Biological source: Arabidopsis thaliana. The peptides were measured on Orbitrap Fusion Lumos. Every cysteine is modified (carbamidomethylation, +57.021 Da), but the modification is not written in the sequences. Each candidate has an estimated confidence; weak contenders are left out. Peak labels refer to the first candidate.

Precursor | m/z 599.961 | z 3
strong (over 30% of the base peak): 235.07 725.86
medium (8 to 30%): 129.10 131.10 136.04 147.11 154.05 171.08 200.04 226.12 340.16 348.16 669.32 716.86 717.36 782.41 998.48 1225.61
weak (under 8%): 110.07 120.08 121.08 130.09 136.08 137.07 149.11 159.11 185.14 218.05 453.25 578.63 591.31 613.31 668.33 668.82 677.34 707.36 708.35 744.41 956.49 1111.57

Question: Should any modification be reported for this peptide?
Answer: Yep: oxidation on M2.

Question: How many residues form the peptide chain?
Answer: A total of 16 residues.

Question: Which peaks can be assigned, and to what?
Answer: 120.08 imm(F) | 129.10 y1-18 | 130.09 y1-17 | 147.11 y1 | 171.08 b2-64 | 226.12 internal PQ | 235.07 b2 | 340.16 internal PQN | 348.16 b3 | 453.25 internal IPQN | 578.63 precursor-64(3+) | 613.31 y11(2+) | 668.33 y12-18(2+) | 668.82 y12-17(2+) | 669.32 y12-17(2+) iso1 | 677.34 y12(2+) | 707.36 y6 | 716.86 y13-18(2+) | 717.36 y13-17(2+) | 725.86 y13(2+) | 782.41 y14(2+) | 998.48 y9 | 1111.57 y10 | 1225.61 y11

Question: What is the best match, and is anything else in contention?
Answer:
* SM[+15.9949]IPQNLGSFKEESSK	near certain, 99%